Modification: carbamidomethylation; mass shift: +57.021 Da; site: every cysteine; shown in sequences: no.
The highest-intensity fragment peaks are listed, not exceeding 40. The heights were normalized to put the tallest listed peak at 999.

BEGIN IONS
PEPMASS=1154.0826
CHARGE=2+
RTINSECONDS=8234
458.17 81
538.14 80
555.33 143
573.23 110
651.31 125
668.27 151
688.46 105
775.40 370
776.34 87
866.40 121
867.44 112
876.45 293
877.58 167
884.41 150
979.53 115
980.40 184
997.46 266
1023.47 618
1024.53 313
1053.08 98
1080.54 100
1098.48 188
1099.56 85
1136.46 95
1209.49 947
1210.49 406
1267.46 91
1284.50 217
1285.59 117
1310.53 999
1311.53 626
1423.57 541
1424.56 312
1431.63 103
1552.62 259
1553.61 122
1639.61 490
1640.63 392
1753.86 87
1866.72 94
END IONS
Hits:
1. LAQQNLSEITGEFTSDDLLGR (0.99)
PTMs: none; Calculated monoisotopic mass: 2306.1390 Da; Backbone bonds with an ion: 12 of 20; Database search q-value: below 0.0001; Precursor neutral mass: 2306.151 Da
Peak annotations: 458.17 -> y4 | 538.14 -> b5-NH3 | 555.33 -> b5 or y5-H2O | 573.23 -> y5 | 651.31 -> b6-NH3 | 668.27 -> b6 | 688.46 -> y6 | 775.40 -> y7 | 776.34 -> y7 M+1 | 866.40 -> b8-H2O | 876.45 -> y8 | 877.58 -> y8 M+1 | 884.41 -> b8 | 979.53 -> b9-H2O | 980.40 -> b9-NH3 | 997.46 -> b9 | 1023.47 -> y9 | 1024.53 -> y9 M+1 | 1053.08 -> y19-H2O(2+) | 1080.54 -> b10-H2O | 1098.48 -> b10 | 1099.56 -> b10 M+1 | 1209.49 -> y11 | 1210.49 -> y11 M+1 | 1267.46 -> b12-NH3 | 1284.50 -> b12 | 1285.59 -> b12 M+1 | 1310.53 -> y12 | 1311.53 -> y12 M+1 | 1423.57 -> y13 | 1424.56 -> y13 M+1 | 1431.63 -> b13 | 1552.62 -> y14 | 1553.61 -> y14 M+1 | 1639.61 -> y15 | 1640.63 -> y15 M+1 | 1866.72 -> y17

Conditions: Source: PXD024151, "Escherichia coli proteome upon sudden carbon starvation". Derived from Escherichia coli. Sample conditions: material: cells. Proteins were digested with trypsin. Mass spectrometer LTQ Orbitrap Elite, fragmentation CID. Fragment tolerance: 0.5 m/z.